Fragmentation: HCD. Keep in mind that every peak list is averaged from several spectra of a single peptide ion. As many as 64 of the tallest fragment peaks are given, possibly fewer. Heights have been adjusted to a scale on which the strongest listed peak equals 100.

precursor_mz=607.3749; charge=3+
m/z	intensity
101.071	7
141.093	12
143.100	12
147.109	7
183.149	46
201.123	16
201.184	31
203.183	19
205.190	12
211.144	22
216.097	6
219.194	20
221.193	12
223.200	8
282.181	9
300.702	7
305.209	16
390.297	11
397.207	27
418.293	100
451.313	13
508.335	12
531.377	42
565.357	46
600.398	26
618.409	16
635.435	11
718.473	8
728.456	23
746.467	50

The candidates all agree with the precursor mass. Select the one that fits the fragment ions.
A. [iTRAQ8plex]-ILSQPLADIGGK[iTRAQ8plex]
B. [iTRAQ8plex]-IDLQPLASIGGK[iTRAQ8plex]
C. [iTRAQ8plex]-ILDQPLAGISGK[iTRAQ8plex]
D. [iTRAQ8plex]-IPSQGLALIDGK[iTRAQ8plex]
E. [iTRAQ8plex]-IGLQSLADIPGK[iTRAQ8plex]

A, namely [iTRAQ8plex]-ILSQPLADIGGK[iTRAQ8plex].

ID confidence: very high
Peaks accounted for:
451.31 → y1
508.34 → y2
565.36 → y3
418.29 → b1
531.38 → b2
618.41 → b3
746.47 → b4
600.40 → b3-H2O
728.46 → b4-H2O
390.30 → a1
718.47 → a4
183.15 → internal-PL-CO
201.12 → internal-LS
211.14 → internal-PL
216.10 → internal-SQ
282.18 → internal-PLA
397.21 → internal-PLAD
101.07 → Imm-Q
305.21 → cleaved tag